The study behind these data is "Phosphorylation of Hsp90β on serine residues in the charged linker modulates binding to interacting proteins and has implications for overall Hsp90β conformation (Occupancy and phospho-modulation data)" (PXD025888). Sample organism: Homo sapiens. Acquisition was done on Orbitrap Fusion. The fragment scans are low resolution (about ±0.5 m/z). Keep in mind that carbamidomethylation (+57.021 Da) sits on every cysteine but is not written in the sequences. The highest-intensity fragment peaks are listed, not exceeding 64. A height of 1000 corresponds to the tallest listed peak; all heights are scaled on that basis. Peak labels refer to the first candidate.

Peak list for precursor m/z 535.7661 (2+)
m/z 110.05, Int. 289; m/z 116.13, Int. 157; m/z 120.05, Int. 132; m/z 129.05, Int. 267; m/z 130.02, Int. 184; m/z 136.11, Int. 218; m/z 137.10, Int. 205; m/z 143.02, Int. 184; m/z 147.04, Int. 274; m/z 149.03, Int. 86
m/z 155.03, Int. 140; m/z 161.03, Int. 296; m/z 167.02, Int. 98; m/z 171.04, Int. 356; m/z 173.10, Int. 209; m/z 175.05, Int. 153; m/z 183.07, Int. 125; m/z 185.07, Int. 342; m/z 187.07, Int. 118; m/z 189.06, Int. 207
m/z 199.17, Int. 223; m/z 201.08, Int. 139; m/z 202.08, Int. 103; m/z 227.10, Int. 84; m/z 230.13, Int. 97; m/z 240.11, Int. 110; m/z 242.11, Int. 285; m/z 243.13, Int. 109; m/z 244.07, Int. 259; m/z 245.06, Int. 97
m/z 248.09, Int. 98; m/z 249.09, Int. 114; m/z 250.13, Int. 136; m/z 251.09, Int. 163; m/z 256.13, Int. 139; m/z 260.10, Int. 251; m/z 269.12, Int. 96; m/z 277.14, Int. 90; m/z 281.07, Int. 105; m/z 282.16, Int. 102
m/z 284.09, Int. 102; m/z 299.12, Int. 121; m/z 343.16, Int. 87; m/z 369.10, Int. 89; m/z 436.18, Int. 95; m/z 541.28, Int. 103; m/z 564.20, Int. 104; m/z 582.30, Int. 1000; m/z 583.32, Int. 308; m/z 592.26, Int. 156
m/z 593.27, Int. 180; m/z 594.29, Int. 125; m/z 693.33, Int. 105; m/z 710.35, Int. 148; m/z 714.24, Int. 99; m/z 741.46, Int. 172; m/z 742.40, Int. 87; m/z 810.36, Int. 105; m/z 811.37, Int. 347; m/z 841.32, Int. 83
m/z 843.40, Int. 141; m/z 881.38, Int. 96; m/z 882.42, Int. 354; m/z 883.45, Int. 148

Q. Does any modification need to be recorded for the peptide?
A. Yes, report a heavy SILAC label on R9.

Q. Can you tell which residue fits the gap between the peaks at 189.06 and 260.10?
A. Gap: 71.04 | Match: alanine (A) | Residue mass: 71.04

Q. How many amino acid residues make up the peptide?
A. Its length is 9 residues.

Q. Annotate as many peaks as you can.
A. 185.07 is y1, 299.12 is y2, 582.30 is y4, 710.35 is y5, 811.37 is y6, 882.42 is y7, 189.06 is b2, 260.10 is b3, 693.33 is y5-NH3, 171.04 is b2-H2O, 242.11 is b3-H2O, 343.16 is b4-H2O, 161.03 is a2, 583.32 is y4 isotope, 883.45 is y7 isotope

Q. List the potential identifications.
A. TSATQPWNR(+10) [0.99]

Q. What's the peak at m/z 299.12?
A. It is y2 at m/z 299.12: the last 2 residues (NR), charge 1+.